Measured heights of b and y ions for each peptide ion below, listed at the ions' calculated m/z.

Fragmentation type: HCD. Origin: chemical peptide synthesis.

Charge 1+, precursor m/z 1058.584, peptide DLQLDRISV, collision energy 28
357.177 170 b3
474.303 627 y4
741.389 191 b6
854.473 112 b7
941.505 77 b8
943.557 999 y8

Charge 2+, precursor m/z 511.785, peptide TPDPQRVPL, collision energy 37
132.102 4 y1
199.108 85 b2
229.155 236 y2
314.135 70 b3
328.223 7 y3
348.177 43 b6^2
355.221 204 y6^2
397.711 7 b7^2
412.735 6 y7^2
446.238 4 b8^2
461.261 34 y8^2
484.324 49 y4
539.246 3 b5
612.383 86 y5
695.347 61 b6
709.436 999 y6
794.416 26 b7
824.462 143 y7
921.515 28 y8

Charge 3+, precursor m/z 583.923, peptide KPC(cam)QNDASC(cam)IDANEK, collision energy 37
147.113 163 y1
226.155 231 b2
276.155 160 y2
372.161 197 b6^2
386.186 112 b3
390.198 367 y3
407.679 239 b7^2
461.235 570 y4
576.262 999 y5
689.346 665 y6
743.314 997 b6
814.351 297 b7
849.377 442 y7
901.383 143 b8
936.409 590 y8
1061.414 77 b9